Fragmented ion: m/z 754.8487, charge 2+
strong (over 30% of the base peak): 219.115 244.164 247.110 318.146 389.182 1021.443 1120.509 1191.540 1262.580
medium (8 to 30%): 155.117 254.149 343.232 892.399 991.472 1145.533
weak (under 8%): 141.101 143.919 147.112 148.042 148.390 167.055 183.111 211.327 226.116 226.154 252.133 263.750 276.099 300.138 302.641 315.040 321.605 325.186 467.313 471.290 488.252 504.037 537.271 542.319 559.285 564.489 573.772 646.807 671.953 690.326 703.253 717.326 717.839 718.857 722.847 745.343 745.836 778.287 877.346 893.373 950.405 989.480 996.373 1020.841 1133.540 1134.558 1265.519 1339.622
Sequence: M[Oxidation]VAAVAC[Glutathione]AQVPK (probable, 90%)
Modified residues: oxidation on M1 and glutathionylation on C7
Chemical formula: C61H105N17O21S3
Monoisotopic mass: 1507.6833 Da
Precursor mass error: -0.3 ppm
Explained intensity: 75%
From protein: Methylcrotonoyl-CoA carboxylase beta chain, mitochondrial (MCCC2, Q9HCC0)
Protein positions: 425-436
Protein's organism: Homo sapiens
Order taken from the database: M1-V2
Peak assignments: 147.112 y1, 183.111 b2-CH4SO, 219.115 a2, 226.154 y2-H2O, 244.164 y2, 247.110 b2, 254.149 b3-CH4SO, 300.138 b3-H2O, 318.146 b3, 325.186 b4-CH4SO, 343.232 y3, 389.182 b4, 471.290 y4, 488.252 b5, 542.319 y5, 559.285 b6, 722.847 prec-CH4SO(2+), 745.836 prec-H2O(2+), 950.405 y6, 1021.443 y7, 1120.509 y8, 1191.540 y9, 1262.580 y10, 1265.519 b10

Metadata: The sample originates from Homo sapiens. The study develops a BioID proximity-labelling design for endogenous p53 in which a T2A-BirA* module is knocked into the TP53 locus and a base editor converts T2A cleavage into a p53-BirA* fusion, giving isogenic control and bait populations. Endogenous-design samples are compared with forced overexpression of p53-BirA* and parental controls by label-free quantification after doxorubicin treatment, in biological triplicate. Sample details: strain: HCT116; material: cells; treatment: doxorubicin and biotin; dose: doxorubicin 1 µM; biotin 50 µM; time: 24 h; medium: McCoy's 5A with dialyzed FBS; extract: streptavidin enrichment of biotinylated proteins. Digestion of the proteins employed trypsin. Analysis was carried out on Q Exactive. The software merged each recognised isotope cluster into one peak at charge 1.